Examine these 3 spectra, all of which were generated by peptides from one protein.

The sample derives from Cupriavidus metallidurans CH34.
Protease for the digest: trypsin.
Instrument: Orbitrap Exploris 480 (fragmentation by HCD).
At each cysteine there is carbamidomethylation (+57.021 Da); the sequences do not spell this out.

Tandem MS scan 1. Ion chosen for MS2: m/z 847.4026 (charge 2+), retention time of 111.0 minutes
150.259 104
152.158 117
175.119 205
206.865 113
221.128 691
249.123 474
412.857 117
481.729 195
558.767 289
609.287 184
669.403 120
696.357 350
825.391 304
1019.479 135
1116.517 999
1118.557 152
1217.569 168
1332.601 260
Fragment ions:
- y1, 175.12
- a2, 221.13
- b2, 249.12
- y8++, 481.73
- y10++, 558.77
- y11++, 609.29
- y6, 696.36
- y7, 825.39
- y9, 1019.48
- y10, 1116.52
- y11, 1217.57
- y12, 1332.60
Match: TFLDTPGHEAFTAMR
Est. probability: 0.99

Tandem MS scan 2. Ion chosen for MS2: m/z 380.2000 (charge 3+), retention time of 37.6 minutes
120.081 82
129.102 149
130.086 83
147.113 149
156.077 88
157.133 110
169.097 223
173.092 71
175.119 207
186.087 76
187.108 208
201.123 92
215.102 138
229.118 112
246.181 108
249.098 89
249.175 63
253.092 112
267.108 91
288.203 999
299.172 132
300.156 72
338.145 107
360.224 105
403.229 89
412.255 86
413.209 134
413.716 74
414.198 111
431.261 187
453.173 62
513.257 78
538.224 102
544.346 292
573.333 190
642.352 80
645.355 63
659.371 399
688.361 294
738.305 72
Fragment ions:
- a2, 157.13
- y1, 175.12
- y2, 288.20
- internal AEH, 338.15
- y3, 403.23
- y7++, 413.21
- internal AEHN[Deamidated], 453.17
- y9++, 513.26
- y5, 573.33
- y6, 688.36
Match: LAEHN[Deamidated]GIDIR
Est. probability: 0.99

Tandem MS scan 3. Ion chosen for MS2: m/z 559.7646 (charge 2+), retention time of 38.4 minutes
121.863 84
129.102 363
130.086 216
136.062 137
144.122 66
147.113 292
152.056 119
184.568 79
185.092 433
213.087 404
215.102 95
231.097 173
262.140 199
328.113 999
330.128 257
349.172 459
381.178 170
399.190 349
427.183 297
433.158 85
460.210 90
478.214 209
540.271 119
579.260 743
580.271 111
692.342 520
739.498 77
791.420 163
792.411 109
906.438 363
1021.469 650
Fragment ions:
- y1-H2O, 129.10
- y1-NH3, 130.09
- y1, 147.11
- a2, 185.09
- b2, 213.09
- internal DV, 215.10
- internal TE, 231.10
- y2, 262.14
- b3, 328.11
- internal DDV, 330.13
- y3, 349.17
- a4, 399.19
- b4, 427.18
- internal TESD, 433.16
- y4-H2O, 460.21
- y4, 478.21
- b5, 540.27
- y5, 579.26
- y6, 692.34
- y7, 791.42
- y8, 906.44
- y9, 1021.47
Match: PDDVITESDK
Est. probability: 0.99

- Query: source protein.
  Translation initiation factor IF-2 (infB, Q1LLR6).

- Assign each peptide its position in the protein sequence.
  PDDVITESDK (34-43), TFLDTPGHEAFTAMR (531-545), LAEHNGIDIR (847-856).

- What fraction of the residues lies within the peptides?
  Sequence coverage: 35/979 residues, 4%.